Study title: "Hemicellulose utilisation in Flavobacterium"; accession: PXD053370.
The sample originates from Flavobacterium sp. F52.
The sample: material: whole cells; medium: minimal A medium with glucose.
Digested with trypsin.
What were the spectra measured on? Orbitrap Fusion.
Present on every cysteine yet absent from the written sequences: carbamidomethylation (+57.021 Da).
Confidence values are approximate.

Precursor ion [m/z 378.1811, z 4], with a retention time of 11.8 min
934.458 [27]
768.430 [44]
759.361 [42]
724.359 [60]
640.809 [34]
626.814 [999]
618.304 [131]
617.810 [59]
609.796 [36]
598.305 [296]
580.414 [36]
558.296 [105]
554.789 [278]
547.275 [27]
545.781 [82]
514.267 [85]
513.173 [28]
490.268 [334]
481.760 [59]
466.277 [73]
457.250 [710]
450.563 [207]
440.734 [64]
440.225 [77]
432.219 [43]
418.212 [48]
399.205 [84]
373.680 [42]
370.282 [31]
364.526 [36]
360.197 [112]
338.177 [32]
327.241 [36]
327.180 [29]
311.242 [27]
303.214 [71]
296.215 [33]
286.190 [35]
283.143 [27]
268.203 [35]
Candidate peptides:
1. CPGSEVREEYKR (confidence 0.99)
Modifications: only the fixed ones | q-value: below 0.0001 | From protein: Ketol-acid reductoisomerase (NADP(+)) (ilvC, A0A444VYI4) | Position in protein: 156-167 | Precursor neutral mass: 1508.695 Da
Fragment matches:
mz,ion
303.214,y2
466.277,y3
724.359,y5
440.734,y6^2
490.268,y7^2
327.180,y7^3
554.789,y8^2
598.305,y9^2
399.205,y9^3
626.814,y10^2
418.212,y10^3
450.563,y11^3
338.177,y11^4
286.190,y2-NH3
432.219,y6-NH3^2
481.760,y7-NH3^2
545.781,y8-H2O^2
617.810,y10-H2O^2
618.304,y10-NH3^2
513.173,b5-H2O
373.680,prec-H2O^4